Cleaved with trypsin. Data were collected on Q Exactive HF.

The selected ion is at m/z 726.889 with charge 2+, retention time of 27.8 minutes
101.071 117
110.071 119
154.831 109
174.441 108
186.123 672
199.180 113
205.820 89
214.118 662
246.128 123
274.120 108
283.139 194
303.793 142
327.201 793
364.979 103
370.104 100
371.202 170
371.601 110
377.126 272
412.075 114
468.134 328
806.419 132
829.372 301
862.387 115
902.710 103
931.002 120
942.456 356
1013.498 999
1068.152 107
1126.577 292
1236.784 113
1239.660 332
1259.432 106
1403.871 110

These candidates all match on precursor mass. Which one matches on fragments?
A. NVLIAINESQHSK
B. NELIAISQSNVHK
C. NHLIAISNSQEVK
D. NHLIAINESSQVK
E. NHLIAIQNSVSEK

A
Matching b and y ions: 8 for A, 0 for B, 0 for C, 0 for D and 0 for E.

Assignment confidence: high, 90%
Explained peaks: 1013.498 (y9) | 327.201 (b3) | 186.123 (a2) | 214.118 (b2) | 942.456 (y8) | 1239.660 (y11) | 829.372 (y7) | 1126.577 (y10) | 371.202 (y3) | 110.071 (immonium H) | 101.071 (immonium Q)